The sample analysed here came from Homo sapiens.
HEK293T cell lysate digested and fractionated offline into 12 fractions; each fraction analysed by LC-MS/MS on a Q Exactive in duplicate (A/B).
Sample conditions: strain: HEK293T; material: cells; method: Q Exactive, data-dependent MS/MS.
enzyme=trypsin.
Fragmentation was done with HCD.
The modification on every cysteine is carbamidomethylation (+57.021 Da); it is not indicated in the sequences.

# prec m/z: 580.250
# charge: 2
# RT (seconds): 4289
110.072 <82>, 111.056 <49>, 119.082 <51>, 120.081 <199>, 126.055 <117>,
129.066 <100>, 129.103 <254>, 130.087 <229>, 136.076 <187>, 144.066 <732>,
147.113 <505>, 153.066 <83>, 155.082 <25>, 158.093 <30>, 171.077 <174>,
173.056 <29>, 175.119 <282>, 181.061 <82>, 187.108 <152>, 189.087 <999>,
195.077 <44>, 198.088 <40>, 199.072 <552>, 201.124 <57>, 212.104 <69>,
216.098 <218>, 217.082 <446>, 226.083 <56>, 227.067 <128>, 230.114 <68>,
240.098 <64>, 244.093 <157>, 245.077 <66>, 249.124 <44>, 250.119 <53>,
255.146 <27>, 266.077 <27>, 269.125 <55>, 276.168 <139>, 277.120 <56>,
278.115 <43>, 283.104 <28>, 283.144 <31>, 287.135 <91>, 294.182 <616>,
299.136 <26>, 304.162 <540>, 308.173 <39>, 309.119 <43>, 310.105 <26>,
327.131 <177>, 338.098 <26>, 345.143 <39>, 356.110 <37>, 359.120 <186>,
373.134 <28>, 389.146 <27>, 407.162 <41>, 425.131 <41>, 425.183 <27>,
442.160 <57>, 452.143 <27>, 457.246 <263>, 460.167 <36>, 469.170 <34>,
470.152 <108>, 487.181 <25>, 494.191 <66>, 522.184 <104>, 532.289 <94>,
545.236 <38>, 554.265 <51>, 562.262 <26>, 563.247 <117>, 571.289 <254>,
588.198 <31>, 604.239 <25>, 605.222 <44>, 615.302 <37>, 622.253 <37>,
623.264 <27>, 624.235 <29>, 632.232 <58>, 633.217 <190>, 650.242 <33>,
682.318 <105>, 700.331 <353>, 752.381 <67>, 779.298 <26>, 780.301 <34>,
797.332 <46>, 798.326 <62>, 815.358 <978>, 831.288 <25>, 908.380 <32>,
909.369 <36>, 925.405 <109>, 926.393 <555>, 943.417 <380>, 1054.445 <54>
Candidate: DTQDENYFK, probability 99%
PTMs: none; Chemical formula: C50H70N12O20; Calculated monoisotopic mass: 1158.4829 Da; Matched intensity: 63%; Backbone bonds with an ion: 7 of 8; From protein: Tyrosine-protein phosphatase non-receptor type 13 (PTPN13, Q12923); Neutral mass: 1158.485 Da
Fragment ions:
120.081	Imm-F
129.103	y1-H2O
130.087	y1-NH3
136.076	Imm-Y
147.113	y1
189.087	a2
199.072	b2-H2O
212.104	internal TQ-H2O
216.098	internal QD-CO
217.082	b2
227.067	internal DE-H2O
230.114	internal TQ
244.093	internal QD
245.077	internal DE
250.119	internal NY-CO
278.115	internal NY
294.182	y2
327.131	b3-H2O
345.143	b3
359.120	internal DEN
373.134	internal QDE
425.183	internal NYF
442.160	b4-H2O
457.246	y3
460.167	b4
487.181	internal QDEN
522.184	internal DENY
554.265	y4-NH3
571.289	y4
682.318	y5-H2O
700.331	y5
798.326	y6-NH3
815.358	y6
925.405	y7-H2O
926.393	y7-NH3
943.417	y7